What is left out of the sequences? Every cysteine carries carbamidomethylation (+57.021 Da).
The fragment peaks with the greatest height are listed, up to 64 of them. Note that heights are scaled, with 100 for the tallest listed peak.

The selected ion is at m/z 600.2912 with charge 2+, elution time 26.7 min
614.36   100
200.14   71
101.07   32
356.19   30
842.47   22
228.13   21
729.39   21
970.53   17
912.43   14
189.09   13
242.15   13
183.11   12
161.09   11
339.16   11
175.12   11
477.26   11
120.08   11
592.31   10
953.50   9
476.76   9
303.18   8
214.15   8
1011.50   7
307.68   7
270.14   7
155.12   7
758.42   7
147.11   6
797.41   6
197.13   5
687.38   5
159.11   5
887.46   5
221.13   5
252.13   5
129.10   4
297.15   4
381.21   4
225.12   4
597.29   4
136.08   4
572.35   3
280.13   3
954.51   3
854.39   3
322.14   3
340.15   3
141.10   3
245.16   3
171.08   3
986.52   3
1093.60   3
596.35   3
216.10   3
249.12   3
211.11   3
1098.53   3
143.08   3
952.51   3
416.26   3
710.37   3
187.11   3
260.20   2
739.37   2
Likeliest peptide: TSVDSLSESFK
Assignment confidence: 90%
Could also be: nothing close
Modifications: none
Elemental formula: C51H82N12O21
Calculated monoisotopic mass: 1198.5717 Da
Mass error: -3.2 ppm
Share of listed intensity explained: 15%
Bond coverage: 8 of 10
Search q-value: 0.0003
Termini: one end was not made by the enzyme
Fragment annotation:
147.11  y(1) +K
381.21  y(3) +SF
597.29  y(5) +SE
710.37  y(6) +L
797.41  y(7) +S
912.43  y(8) +D
1011.50  y(9) +V
1098.53  y(10) +S
189.09  b(2) +TS
129.10  y(1)-H2O
171.08  b(2)-H2O
270.14  b(3)-H2O
161.09  a(2)
120.08  immonium F

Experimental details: Sample from Arabidopsis thaliana. Sample details: material: anthers; time: flower stage 12-15; genotype: wild type; extract: anti-FLAG immunoprecipitation. Digestion: trypsin. Peptides were fragmented with HCD and the spectra were recorded on LTQ.